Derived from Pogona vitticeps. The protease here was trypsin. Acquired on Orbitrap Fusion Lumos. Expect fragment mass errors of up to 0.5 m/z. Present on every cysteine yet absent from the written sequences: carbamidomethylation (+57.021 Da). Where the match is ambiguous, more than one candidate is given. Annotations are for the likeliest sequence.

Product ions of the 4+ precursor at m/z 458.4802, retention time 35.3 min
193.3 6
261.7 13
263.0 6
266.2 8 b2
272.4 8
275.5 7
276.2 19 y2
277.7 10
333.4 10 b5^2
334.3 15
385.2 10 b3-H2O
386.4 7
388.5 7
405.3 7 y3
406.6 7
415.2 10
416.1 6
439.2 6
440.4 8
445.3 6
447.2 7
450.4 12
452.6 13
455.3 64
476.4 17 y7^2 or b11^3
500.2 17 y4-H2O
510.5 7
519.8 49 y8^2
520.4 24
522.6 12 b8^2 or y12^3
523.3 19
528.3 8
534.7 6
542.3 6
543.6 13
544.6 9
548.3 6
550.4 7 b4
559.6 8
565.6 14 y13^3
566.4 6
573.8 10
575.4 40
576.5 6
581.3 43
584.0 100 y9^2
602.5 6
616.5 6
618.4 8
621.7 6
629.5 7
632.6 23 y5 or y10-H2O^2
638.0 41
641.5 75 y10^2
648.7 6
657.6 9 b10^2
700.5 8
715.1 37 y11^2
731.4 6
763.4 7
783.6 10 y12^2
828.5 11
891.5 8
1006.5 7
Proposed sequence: HKHFDQSYRNIETR
Match confidence: 99%
PTMs: none | Calculated mass: 1829.8921 Da | Organism: Pogona vitticeps | Order taken from the database: S7-N10, T13-R14